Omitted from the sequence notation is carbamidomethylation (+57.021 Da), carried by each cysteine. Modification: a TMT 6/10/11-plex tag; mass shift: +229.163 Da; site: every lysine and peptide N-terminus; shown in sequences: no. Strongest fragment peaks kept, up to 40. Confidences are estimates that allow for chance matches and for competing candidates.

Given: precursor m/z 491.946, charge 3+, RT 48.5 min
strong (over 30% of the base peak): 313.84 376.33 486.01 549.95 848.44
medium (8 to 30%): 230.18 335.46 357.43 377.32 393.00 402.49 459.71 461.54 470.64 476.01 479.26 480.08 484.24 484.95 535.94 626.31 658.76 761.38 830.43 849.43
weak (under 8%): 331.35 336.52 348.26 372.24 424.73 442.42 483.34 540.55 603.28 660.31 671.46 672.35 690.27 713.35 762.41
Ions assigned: 376.33 (y1 +K) | 626.31 (y3 +HL) | 313.84 (y3^2+) | 713.35 (y4 +S) | 357.43 (y4^2+) | 393.00 (y5^2+ +A) | 603.28 (b4) | 690.27 (b5 +S) | 761.38 (b6 +A) | 848.44 (b7 +S) | 424.73 (b7^2+) | 549.95 (b9^2+ +HL) | 672.35 (b5-18) | 372.24 (b6-18^2+) | 830.43 (b7-18) | 484.24 (b8-18^2+ or y8-18^2+) | 486.01 (parent-18^3+) | 377.32 (y1 isotope) | 762.41 (b6 isotope) | 849.43 (b7 isotope)
Peptide matches:
  CVGGSASHLK [confident, 99%]
Elemental formula: C57[13C]8H110N16[15N]2O18S
Calculated monoisotopic mass: 1472.8175 Da
Intensity explained: 65%
Source protein: Store-operated calcium entry-associated regulatory factor (PAPYR_746, A0ABQ8UUC9)
Precursor neutral mass: 1472.816 Da

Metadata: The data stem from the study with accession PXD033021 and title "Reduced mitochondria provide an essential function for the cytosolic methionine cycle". The sample was obtained from Paratrimastix pyriformis. Experimental condition: material: cells; tmt channels: differential centrifugation subcellular fractions (LOPIT). The sample was digested using trypsin. The peptide ions were fragmented by CID; the mass spectrometer was Orbitrap Fusion. The fragment scans are low resolution (about ±0.5 m/z).